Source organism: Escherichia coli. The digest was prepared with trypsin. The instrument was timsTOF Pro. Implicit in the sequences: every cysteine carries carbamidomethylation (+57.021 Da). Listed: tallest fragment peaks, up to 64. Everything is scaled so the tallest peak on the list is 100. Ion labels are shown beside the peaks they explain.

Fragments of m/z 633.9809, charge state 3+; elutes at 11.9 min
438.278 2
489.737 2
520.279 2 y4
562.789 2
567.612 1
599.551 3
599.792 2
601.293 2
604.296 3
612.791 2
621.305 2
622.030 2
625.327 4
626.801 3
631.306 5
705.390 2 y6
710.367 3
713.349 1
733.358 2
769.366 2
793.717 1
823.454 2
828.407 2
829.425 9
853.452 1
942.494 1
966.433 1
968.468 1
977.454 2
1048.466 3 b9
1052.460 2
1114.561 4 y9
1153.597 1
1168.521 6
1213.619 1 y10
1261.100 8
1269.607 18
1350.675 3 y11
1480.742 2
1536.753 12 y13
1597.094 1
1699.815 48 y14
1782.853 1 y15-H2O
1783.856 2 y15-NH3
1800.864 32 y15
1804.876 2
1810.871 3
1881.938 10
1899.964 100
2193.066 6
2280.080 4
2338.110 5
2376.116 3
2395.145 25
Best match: VTYGEHVFDFGKPFEK
Confidence in the match: 0.99
Alternatives: none
Formula: C91H126N20O25; Matched intensity: 30%; Source protein: Lysine--tRNA ligase, heat inducible (lysU, P0A8N6); Residues: 311-326; Organism: Escherichia coli; Observed mass: 1898.921 Da